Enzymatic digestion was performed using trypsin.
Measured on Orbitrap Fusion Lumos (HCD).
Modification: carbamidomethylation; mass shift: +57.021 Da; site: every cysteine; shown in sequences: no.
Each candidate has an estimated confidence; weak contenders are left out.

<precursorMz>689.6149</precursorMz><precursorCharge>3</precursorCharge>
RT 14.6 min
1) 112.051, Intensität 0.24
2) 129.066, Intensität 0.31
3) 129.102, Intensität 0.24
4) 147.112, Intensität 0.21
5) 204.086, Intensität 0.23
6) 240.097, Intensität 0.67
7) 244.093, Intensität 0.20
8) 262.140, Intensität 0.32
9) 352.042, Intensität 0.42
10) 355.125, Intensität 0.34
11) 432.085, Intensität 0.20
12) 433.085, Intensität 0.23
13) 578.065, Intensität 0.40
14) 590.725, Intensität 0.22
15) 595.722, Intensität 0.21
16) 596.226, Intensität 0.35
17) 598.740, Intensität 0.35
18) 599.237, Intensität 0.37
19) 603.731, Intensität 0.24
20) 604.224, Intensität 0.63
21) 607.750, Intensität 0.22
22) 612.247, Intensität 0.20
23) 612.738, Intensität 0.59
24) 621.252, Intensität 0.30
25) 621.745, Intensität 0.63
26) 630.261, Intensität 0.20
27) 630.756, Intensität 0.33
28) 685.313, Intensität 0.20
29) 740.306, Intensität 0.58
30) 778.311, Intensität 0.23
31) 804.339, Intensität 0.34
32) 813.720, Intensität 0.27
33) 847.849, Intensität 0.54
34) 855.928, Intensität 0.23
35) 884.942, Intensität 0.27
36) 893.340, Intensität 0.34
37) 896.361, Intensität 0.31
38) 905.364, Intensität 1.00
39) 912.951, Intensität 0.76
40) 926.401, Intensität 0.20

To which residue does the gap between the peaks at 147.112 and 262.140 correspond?
The step is 115.028; aspartate (D) has residue mass 115.027 and matches it.

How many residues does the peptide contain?
A total of 17 residues.

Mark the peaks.
y1 +K = 147.112; y2 +D = 262.140; y6 = 778.311; y7 +D = 893.340; y12 2+ = 740.306; y13 2+ +Q = 804.339; y14 2+ +S = 847.849; y15 2+ +D = 905.364; y1-H2O = 129.102; y15-H2O 2+ = 896.361; b2-H2O = 240.097; b3-H2O = 355.125; b8-H2O = 926.401

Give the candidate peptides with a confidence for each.
EQDSQAREETDEEEEDK
Conf.: very strong, 99%
Not ruled out: -

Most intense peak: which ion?
m/z 905.364 corresponds to y15 2+, i.e. the last 15 residues (DSQAREETDEEEEDK), charge 2+.